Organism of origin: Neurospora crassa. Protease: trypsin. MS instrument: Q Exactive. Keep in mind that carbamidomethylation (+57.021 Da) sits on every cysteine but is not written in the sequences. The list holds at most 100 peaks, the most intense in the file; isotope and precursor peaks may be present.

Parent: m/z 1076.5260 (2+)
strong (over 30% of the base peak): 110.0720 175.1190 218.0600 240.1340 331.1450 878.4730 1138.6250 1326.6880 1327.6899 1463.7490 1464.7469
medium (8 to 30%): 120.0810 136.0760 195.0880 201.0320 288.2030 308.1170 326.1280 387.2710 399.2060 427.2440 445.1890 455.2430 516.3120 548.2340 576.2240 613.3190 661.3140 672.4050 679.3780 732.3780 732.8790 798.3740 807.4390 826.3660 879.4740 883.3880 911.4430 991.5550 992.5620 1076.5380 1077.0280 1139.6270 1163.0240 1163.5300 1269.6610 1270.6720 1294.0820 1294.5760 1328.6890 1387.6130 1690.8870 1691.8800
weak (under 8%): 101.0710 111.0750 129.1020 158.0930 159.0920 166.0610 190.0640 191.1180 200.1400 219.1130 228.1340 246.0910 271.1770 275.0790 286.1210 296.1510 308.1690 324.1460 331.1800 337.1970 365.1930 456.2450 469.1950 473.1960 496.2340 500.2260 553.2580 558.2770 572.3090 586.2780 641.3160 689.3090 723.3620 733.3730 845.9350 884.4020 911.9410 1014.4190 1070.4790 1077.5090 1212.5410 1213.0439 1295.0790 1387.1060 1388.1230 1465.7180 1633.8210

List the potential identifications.
* GCLMGGIHGMFLAQYEVLR (99%)

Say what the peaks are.
m/z 1326.69: y11
m/z 110.07: immonium H
m/z 218.06: b2
m/z 1327.69: y11 M+1
m/z 1463.75: y12
m/z 175.12: y1
m/z 878.47: y7
m/z 1138.63: y9
m/z 1464.75: y12 M+1
m/z 331.15: b3
m/z 991.56: y8
m/z 1269.66: y10
m/z 732.38: y12²⁺
m/z 195.09: HG internal
m/z 387.27: y3
m/z 679.38: y5
m/z 807.44: y6
m/z 1139.63: y9 M+1
m/z 1690.89: y15
m/z 1270.67: y10 M+1
m/z 732.88: y12²⁺ M+1
m/z 879.47: y7 M+1
m/z 826.37: b8
m/z 1328.69: y11 M+2
m/z 288.20: y2
m/z 326.13: HGM internal
m/z 798.37: a8
m/z 992.56: y8 M+1
m/z 136.08: immonium Y
m/z 120.08: immonium F
m/z 1691.88: y15 M+1
m/z 548.23: a6
m/z 883.39: b9
m/z 576.22: b6
m/z 911.44: y16²⁺
m/z 661.31: a7
m/z 516.31: y4
m/z 845.94: y15²⁺
m/z 190.06: a2
m/z 365.19: GGIH internal
m/z 101.07: immonium Q
m/z 1014.42: b10
m/z 723.36: y12-H2O²⁺
m/z 911.94: y16²⁺ M+1
m/z 473.20: HGMF internal
m/z 228.13: GGI internal
m/z 689.31: b7
m/z 246.09: MGG internal
m/z 111.08: immonium H M+1
m/z 271.18: y2-NH3
m/z 308.17: GIH internal
m/z 158.09: y1-NH3

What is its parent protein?
Ketol-acid reductoisomerase, mitochondrial (ilv-2, P38674), residues 267 to 285.

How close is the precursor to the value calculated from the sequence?
The error is -2.5 ppm relative to the theoretical m/z of 1076.5287.

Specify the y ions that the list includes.
y1, y2, y3, y4, y5, y6, y7, y8, y9, y10, y11, y12, y15 and y16.

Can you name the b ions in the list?
b2, b3, b6, b7, b8, b9 and b10.